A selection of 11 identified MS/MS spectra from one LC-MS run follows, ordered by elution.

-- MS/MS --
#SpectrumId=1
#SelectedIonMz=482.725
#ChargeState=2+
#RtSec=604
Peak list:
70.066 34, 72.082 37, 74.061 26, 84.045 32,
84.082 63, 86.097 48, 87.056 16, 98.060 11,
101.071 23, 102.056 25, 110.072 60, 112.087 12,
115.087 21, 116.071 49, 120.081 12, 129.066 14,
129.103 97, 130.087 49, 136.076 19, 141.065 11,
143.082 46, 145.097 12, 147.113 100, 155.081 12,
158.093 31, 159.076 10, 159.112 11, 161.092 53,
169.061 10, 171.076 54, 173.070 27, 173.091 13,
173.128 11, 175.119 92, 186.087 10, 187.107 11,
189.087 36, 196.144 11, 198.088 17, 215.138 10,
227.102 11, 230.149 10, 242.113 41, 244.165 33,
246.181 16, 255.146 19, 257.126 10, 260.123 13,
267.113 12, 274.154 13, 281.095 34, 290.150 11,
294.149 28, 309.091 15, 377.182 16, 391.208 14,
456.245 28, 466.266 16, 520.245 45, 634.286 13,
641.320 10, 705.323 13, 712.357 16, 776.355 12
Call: STAANPEM[Oxidation]K
How sure: 99%
Source protein: CCR4-NOT transcription complex subunit let-711 (let-711, Q20937)
Position in protein: 1698-1706
Order not fixed by the main ion series: S1-T2, P6-E7
Assignments: y1 at 147.11; y1-H2O at 129.10; imm. K-NH3 at 84.08; b2-H2O at 171.08; a2 at 161.09; y1-NH3 at 130.09; y4 at 520.25; b3-H2O at 242.11; b2 at 189.09; imm. P at 70.07; imm. E-H2O at 84.05; y2 at 294.15; y4-CH4SO at 456.25; imm. T at 74.06; imm. E at 102.06; y7-CH4SO at 712.36; imm. N at 87.06; b3 at 260.12; y5 at 634.29; y6 at 705.32; y7 at 776.36; internal-AAN at 257.13; y2-CH4SO at 230.15

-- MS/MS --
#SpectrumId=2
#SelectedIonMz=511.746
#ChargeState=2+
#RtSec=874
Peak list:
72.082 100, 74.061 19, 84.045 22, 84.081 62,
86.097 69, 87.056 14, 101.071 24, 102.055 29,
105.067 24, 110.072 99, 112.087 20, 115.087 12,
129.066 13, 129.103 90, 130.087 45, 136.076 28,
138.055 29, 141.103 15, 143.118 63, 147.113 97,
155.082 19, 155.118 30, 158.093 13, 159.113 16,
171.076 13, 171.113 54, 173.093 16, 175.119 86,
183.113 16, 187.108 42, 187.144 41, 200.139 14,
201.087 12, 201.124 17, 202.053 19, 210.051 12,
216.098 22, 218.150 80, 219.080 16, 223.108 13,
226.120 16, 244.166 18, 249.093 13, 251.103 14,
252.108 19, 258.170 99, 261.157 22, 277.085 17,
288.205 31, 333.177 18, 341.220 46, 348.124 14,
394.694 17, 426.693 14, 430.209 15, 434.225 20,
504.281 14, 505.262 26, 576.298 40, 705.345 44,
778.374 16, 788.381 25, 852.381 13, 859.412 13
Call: VAM[Oxidation]EAATDAK
How sure: 99%
Source protein: Cullin-1 (cul-1, Q17389)
Position in protein: 356-365
Order not fixed by the main ion series: V1-A2
Assignments: imm. V at 72.08; y1 at 147.11; y1-H2O at 129.10; y2 at 218.15; a2 at 143.12; imm. K-NH3 at 84.08; b2 at 171.11; y1-NH3 at 130.09; y7 at 705.35; y6 at 576.30; imm. E at 102.06; y5 at 505.26; y8-CH4SO at 788.38; imm. E-H2O at 84.05; y4 at 434.23; imm. T at 74.06; y3 at 333.18; y8-CH4SO 2+ at 394.69; y2-NH3 at 201.12; internal-AM[Oxidation]E at 348.12; y2-H2O at 200.14; y8 2+ at 426.69; y8 at 852.38; y9-CH4SO at 859.41

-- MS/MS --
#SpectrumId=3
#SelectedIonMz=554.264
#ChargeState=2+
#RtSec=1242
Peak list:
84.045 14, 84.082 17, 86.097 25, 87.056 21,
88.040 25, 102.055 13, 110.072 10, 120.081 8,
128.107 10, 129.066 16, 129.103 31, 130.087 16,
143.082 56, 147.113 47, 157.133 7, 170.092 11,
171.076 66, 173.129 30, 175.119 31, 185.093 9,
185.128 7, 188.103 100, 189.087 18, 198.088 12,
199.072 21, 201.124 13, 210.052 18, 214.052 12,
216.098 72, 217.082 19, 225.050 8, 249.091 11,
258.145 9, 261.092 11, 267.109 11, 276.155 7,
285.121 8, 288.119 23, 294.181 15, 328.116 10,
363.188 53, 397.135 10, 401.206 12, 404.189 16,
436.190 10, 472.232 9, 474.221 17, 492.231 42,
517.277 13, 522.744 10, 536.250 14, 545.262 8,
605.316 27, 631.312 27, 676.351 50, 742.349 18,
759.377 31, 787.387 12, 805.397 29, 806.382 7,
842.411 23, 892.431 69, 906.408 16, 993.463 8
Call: NTSEAIESEK
How sure: 99%
Source protein: Lupus La protein (ssb-1, O01806)
Position in protein: 211-220
Order not fixed by the main ion series: N1-T2
Assignments: a2 at 188.10; b2 at 216.10; y8 at 892.43; internal-TS-H2O at 171.08; y3 at 363.19; y6 at 676.35; y1 at 147.11; y4 at 492.23; y1-H2O at 129.10; y7 at 805.40; y5 at 605.32; imm. L/I at 86.10; internal-SEA at 288.12; a1 at 87.06; b2-NH3 at 199.07; internal-SE at 217.08; internal-TS at 189.09; y4-H2O at 474.22; imm. K-NH3 at 84.08; y1-NH3 at 130.09; imm. E-H2O at 84.05; imm. E at 102.06; y7-H2O at 787.39; internal-SEAI at 401.21; b2-H2O at 198.09; y2-H2O at 258.15; b3-H2O at 285.12; parent-H2O 2+ at 545.26; y2 at 276.16; internal-AI at 185.13; internal-AI-CO at 157.13

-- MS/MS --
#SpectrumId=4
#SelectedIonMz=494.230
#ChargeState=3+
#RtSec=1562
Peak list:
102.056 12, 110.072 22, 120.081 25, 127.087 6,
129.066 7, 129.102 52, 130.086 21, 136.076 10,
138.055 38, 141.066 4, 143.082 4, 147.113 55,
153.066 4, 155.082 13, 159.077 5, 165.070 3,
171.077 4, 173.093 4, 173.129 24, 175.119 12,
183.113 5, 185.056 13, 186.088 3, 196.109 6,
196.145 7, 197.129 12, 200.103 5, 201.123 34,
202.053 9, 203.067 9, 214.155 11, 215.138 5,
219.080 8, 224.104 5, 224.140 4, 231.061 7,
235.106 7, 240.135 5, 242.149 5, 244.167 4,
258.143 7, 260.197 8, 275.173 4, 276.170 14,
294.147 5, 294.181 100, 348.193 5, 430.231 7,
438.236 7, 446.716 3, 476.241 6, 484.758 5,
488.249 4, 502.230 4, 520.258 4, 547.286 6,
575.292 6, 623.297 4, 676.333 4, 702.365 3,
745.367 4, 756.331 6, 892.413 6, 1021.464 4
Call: AM[Oxidation]QLESTEHYQK
How sure: 99%
Source protein: ER membrane protein complex subunit 2 (emc-2, O76630)
Position in protein: 93-104
Order not fixed by the main ion series: A1-M2, Q3-L4, S6-E8
Assignments: y1 at 147.11; y1-H2O at 129.10; imm. H at 110.07; y1-NH3 at 130.09; b2-CH4SO at 155.08; imm. E at 102.06; imm. Y at 136.08; b2 at 219.08; y3 at 438.24; y2-NH3 at 258.14; y7 at 892.41; y4 at 575.29; y8-H2O 2+ at 502.23; y8 at 1021.46; y10-NH3 2+ at 623.30; y2 at 275.17; y7 2+ at 446.72

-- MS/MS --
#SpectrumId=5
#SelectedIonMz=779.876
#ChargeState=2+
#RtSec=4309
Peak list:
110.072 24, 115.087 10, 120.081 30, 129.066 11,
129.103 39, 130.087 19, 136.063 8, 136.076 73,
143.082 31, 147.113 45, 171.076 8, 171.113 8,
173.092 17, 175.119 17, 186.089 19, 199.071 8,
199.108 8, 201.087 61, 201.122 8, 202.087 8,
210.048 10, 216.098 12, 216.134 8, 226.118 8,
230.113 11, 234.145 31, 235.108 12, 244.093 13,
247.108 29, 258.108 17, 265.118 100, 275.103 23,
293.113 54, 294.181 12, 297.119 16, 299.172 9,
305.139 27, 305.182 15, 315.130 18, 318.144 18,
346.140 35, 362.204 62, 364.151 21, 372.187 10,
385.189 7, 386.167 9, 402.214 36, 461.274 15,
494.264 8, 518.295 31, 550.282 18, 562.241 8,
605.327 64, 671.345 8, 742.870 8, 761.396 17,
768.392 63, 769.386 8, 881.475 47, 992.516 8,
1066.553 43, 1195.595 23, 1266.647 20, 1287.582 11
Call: EYAEGQLYSGVGASK
How sure: 99%
Source protein: Piwi domain-containing protein (ppw-1, Q86NJ8)
Position in protein: 227-241
Order not fixed by the main ion series: E1-Y2, G5-Q6
Assignments: a2 at 265.12; imm. Y at 136.08; y7 at 605.33; y8 at 768.39; y4 at 362.20; internal-AE at 201.09; b2 at 293.11; y9 at 881.48; y1 at 147.11; y11 at 1066.55; y1-H2O at 129.10; b3-H2O at 346.14; y6 at 518.30; y2 at 234.15; b2-H2O at 275.10; y12 at 1195.60; b3 at 364.15; y1-NH3 at 130.09; internal-GQ at 186.09; internal-EGQ at 315.13; internal-AEG at 258.11; internal-AE-CO at 173.09; internal-EGQ-H2O at 297.12; y3 at 305.18; y5 at 461.27; internal-GAS at 216.10; internal-YA at 235.11; internal-GA at 129.07; internal-AEGQ at 386.17; internal-GQL at 299.17; y2-H2O at 216.13; y10-NH3 at 992.52

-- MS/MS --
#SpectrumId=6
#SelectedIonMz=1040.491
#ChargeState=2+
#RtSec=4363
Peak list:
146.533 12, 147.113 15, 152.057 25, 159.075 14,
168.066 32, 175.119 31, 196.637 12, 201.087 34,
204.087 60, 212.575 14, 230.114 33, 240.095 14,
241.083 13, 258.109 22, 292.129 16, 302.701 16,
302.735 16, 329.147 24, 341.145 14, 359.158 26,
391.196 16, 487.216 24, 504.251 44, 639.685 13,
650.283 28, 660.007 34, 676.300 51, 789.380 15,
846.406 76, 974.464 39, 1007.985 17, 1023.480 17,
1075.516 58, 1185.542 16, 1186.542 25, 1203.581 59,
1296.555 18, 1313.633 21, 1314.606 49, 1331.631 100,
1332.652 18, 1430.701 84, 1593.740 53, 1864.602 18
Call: SAAEQYVQQTQGLGDNSGAR
How sure: 99%
Source protein: PDZ and LIM domain protein Zasp (alp-1, G5EFL5)
Position in protein: 154-173
Order not fixed by the main ion series: S1-A2, G14-D15, N16-A19
Assignments: y13 at 1331.63; y14 at 1430.70; y9 at 846.41; y12 at 1203.58; y11 at 1075.52; y15 at 1593.74; y7 at 676.30; y13-NH3 at 1314.61; y5 at 504.25; y10 at 974.46; internal-AE at 201.09; b3 at 230.11; y1 at 175.12; b6 at 650.28; b4 at 359.16; y12-NH3 at 1186.54; b5 at 487.22; internal-AEQ at 329.15; internal-EQ at 258.11; y13-H2O at 1313.63; internal-QYV at 391.20; internal-QY at 292.13; y12-H2O at 1185.54; y8 at 789.38; b4-H2O at 341.15; b2 at 159.08

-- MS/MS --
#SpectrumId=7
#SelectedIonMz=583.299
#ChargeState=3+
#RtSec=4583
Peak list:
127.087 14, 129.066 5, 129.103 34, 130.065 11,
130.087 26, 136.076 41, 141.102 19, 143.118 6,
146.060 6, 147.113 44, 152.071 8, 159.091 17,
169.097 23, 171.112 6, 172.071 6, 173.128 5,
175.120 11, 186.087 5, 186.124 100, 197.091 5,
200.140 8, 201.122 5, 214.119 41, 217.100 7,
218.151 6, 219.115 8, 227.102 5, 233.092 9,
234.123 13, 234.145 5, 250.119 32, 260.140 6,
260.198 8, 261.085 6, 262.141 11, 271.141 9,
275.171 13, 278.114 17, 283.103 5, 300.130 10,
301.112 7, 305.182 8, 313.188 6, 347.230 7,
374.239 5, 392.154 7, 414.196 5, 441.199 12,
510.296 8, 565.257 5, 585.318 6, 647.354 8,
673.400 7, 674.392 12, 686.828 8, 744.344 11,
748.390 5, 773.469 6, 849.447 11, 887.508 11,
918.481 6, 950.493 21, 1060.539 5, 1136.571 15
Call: NVVNGQWTTTHYTVK
How sure: 99%
Source protein: Electron transfer flavoprotein-ubiquinone oxidoreductase, mitochondrial (let-721, Q11190)
Position in protein: 17-31
Order not fixed by the main ion series: N1-V2, N4-Q6, T13-V14
Assignments: a2 at 186.12; y1 at 147.11; imm. Y at 136.08; b2 at 214.12; y1-H2O at 129.10; y1-NH3 at 130.09; y8 at 950.49; imm. W at 159.09; y9 at 1136.57; y7 at 849.45; internal-NGQ at 300.13; internal-VNG at 271.14; y5 at 647.35; y4 at 510.30; y3 at 347.23; b3 at 313.19; internal-NG at 172.07; y6 at 748.39; internal-TV at 201.12; b2-NH3 at 197.09; internal-TV-CO at 173.13; internal-GQ at 186.09

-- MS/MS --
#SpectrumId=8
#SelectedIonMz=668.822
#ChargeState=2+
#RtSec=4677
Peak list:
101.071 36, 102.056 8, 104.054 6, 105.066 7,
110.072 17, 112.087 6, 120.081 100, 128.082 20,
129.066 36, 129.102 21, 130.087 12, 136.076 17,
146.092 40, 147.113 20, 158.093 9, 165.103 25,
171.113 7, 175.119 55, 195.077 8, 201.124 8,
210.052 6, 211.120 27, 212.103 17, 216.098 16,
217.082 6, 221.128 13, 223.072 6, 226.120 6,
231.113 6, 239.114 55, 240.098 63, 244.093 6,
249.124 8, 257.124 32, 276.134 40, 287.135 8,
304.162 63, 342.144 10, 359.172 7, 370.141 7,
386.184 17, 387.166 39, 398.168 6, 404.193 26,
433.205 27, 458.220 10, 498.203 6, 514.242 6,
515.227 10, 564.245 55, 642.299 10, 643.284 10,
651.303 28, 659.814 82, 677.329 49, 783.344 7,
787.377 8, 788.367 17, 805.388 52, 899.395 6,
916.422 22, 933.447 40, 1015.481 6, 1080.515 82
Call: QQFQQIMEER
How sure: 99%
Order not fixed by the main ion series: none
Assignments: imm. F at 120.08; y8 at 1080.52; parent-H2O 2+ at 659.81; y2 at 304.16; b2-NH3 at 240.10; y1 at 175.12; y4 at 564.25; b2-H2O at 239.11; y6 at 805.39; y5 at 677.33; y7 at 933.45; internal-QF at 276.13; b3-NH3 at 387.17; a1 at 101.07; b2 at 257.12; y3 at 433.21; b3 at 404.19; y7-NH3 at 916.42; y6-NH3 at 788.37; b3-H2O at 386.18; b4-NH3 at 515.23; b5-H2O at 642.30; y7-H2O 2+ at 458.22; b5-NH3 at 643.28; y1-NH3 at 158.09; imm. E at 102.06; y2-NH3 at 287.14; y6-H2O at 787.38; imm. R-NH3 at 112.09; b4-H2O at 514.24; imm. M at 104.05

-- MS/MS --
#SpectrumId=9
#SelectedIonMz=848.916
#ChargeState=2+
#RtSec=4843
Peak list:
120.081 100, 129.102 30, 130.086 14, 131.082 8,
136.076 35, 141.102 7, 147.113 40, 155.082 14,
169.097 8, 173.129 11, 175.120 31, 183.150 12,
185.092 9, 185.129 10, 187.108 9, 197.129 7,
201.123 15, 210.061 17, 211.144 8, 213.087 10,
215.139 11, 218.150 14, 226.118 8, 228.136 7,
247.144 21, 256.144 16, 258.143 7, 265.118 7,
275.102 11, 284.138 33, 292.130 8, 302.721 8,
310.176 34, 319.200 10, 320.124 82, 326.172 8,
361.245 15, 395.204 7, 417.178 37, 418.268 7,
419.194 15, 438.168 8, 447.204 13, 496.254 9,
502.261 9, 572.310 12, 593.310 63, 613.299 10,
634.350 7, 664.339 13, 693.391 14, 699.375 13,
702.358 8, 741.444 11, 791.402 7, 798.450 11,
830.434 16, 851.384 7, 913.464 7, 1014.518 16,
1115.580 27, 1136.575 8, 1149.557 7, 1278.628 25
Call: DGFVYTTDVGSHTVAK
How sure: 99%
Source protein: Probable peptidyl-glycine alpha-amidating monooxygenase pamn-1 (pamn-1, P83388)
Position in protein: 435-450
Order not fixed by the main ion series: G2-F3, G10-H12, T13-V14
Assignments: imm. F at 120.08; b3 at 320.12; y1 at 147.11; imm. Y at 136.08; y1-H2O at 129.10; y11 at 1115.58; y12 at 1278.63; internal-FV at 247.14; y10 at 1014.52; y2-NH3 at 201.12; b4 at 419.19; y1-NH3 at 130.09; y2 at 218.15; y7 at 699.38; y8 at 798.45; a3 at 292.13; y15 2+ at 791.40; y4 at 418.27; y9 at 913.46; internal-YT at 265.12

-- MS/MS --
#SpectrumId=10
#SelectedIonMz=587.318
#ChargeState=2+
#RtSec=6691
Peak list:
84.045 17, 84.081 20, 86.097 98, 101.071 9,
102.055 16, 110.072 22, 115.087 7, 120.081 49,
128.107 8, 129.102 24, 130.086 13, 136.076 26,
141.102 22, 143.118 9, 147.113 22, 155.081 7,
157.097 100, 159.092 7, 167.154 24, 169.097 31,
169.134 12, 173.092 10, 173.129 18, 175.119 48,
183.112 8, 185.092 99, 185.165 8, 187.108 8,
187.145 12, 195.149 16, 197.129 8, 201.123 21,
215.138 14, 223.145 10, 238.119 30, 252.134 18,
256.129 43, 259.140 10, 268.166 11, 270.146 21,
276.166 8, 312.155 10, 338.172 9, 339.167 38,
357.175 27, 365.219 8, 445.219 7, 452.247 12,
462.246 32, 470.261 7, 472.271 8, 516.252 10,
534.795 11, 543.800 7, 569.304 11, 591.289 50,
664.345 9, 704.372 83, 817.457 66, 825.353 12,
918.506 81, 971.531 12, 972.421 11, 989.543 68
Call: SPATLIEWTR
How sure: 99%
Source protein: Piezo-type mechanosensitive ion channel component 1 (pezo-1, A0A061ACU2)
Position in protein: 2426-2435
Order not fixed by the main ion series: none
Assignments: a2 at 157.10; b2 at 185.09; imm. L/I at 86.10; y5 at 704.37; y7 at 918.51; y8 at 989.54; y6 at 817.46; y4 at 591.29; y1 at 175.12; b3 at 256.13; b4-H2O at 339.17; y3 at 462.25; internal-PA at 169.10; b3-H2O at 238.12; b4 at 357.18; internal-PA-CO at 141.10; internal-PAT at 270.15; internal-PAT-H2O at 252.13; imm. E-H2O at 84.05; imm. E at 102.06; internal-TL at 215.14; y8-H2O at 971.53; internal-TL-CO at 187.15; b5-H2O at 452.25; y9-H2O 2+ at 534.80; y2-NH3 at 259.14; internal-AT at 173.09; internal-TL-H2O at 197.13; y2 at 276.17; y9 2+ at 543.80; y3-NH3 at 445.22; b5 at 470.26; internal-AT-H2O at 155.08; imm. W at 159.09

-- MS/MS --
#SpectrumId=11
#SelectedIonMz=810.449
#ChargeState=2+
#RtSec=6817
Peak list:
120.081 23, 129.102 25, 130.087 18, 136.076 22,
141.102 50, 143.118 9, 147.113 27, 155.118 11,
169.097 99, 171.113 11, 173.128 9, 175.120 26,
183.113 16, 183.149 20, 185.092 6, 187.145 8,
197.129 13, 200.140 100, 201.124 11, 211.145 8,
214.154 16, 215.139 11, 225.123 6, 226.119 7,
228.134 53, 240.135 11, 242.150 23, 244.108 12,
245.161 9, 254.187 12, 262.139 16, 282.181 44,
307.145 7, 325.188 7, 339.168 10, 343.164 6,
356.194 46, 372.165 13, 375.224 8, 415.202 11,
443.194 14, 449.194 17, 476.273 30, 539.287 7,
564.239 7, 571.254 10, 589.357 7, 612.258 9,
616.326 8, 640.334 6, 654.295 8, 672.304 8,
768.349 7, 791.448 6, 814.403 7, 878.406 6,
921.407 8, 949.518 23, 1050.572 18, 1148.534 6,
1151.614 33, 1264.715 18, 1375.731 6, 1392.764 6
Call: NIQLTTGTTTITLDK
How sure: 99%
Source protein: CUB_2 domain-containing protein (CELE_K11H12.4, P91369)
Position in protein: 57-71
Order not fixed by the main ion series: N1-I2, G7-T8
Assignments: a2 at 200.14; b2 at 228.13; b3 at 356.19; y11 at 1151.61; y4 at 476.27; y1 at 147.11; y1-H2O at 129.10; y9 at 949.52; y10 at 1050.57; y12 at 1264.72; y1-NH3 at 130.09; y2 at 262.14; b3-NH3 at 339.17; y3 at 375.22; y5 at 589.36; y7 at 791.45; y13-NH3 at 1375.73; y13 at 1392.76

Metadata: Species listed for the study: Caenorhabditis elegans and Homo sapiens. Protein digestion was performed with trypsin. These are HCD spectra acquired on Q Exactive HF.